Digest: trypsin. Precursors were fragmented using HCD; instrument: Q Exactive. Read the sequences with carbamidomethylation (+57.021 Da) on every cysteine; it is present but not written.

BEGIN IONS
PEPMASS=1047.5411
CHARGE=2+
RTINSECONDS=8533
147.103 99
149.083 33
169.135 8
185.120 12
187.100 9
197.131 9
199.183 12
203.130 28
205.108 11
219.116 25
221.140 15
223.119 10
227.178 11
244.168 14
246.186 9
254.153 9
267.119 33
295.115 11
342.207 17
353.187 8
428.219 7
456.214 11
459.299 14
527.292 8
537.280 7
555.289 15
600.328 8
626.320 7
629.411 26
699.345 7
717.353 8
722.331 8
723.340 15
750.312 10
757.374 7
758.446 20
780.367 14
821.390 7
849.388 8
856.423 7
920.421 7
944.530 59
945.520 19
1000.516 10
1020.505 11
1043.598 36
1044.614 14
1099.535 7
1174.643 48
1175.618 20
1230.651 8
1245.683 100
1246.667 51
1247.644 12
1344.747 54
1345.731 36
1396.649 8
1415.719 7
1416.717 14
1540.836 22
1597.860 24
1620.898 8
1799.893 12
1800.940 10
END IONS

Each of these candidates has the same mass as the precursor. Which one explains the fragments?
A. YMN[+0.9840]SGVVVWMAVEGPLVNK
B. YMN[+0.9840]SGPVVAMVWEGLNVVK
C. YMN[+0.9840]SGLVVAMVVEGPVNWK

B (YMN[+0.9840]SGPVVAMVWEGLNVVK). Matching the b and y ions to the spectrum gives 3 for A, 15 for B and 3 for C.

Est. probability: 0.95
Annotated peaks: 246.19 is y2, 459.30 is y4, 629.41 is y6, 758.45 is y7, 944.53 is y8, 1043.60 is y9, 1174.64 is y10, 1245.68 is y11, 1344.75 is y12, 1540.84 is y14, 1597.86 is y15, 295.12 is b2, 750.31 is b7, 849.39 is b8, 920.42 is b9, 267.12 is a2, 821.39 is a8, 169.14 is int PV-CO, 197.13 is int PV, 254.15 is int GPV